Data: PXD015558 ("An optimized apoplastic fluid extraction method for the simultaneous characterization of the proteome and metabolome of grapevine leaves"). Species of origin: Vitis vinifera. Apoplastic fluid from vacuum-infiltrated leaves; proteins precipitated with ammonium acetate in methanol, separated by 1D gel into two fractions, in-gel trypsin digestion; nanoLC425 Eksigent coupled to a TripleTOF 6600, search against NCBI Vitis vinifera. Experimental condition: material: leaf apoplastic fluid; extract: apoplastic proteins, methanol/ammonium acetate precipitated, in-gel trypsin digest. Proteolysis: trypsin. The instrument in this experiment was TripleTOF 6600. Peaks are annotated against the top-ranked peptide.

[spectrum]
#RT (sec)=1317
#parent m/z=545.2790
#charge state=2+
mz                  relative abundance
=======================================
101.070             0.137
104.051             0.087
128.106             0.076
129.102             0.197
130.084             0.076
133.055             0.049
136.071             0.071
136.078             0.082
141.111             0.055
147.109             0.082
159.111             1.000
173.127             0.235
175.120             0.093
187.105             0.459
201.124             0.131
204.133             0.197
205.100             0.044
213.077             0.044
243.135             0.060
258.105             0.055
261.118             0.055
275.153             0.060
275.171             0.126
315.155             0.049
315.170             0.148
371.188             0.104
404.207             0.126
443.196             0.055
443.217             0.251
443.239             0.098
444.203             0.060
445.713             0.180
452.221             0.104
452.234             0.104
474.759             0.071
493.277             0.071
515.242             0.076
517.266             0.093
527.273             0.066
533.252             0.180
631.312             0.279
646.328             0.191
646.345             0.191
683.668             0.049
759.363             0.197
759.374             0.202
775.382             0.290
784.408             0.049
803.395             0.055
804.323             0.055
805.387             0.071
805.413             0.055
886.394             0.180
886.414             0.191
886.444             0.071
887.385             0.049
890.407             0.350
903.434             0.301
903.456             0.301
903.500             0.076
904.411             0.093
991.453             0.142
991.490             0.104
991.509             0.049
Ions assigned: y(1)+ +K at 147.109 | y(2)+ +G at 204.133 | y(3)+ +A at 275.171 | y(4)+ +E at 404.207 | y(5)+ +E at 533.252 | y(6)+ +L at 646.345 | y(7)+ +E at 775.382 | y(8)+ +Q at 903.434 | y(8)++ at 452.221 | b(2)+ +SV at 187.105 | b(3)+ +Q at 315.170 | b(4)+ +E at 444.203 | b(8)+ at 886.414 | y(1)-H2O+ at 129.102 | y(1)-NH3+ at 130.084 | y(5)-H2O+ at 515.242 | y(6)-NH3++ at 315.155 | y(8)-H2O++ at 443.217 | a(2)+ at 159.111 | int EL at 243.135 | int QE at 258.105 | int QEL at 371.188 | imm. Q at 101.070
Proposed peptides:
  SVQELEEAGK - 99%
Modified residues: none | Error: +7.8 ppm | Intensity explained: 50% | Cleavages seen: 8 of 9 | Measured neutral mass: 1088.543 Da | Order not shown by the fragments: S1-V2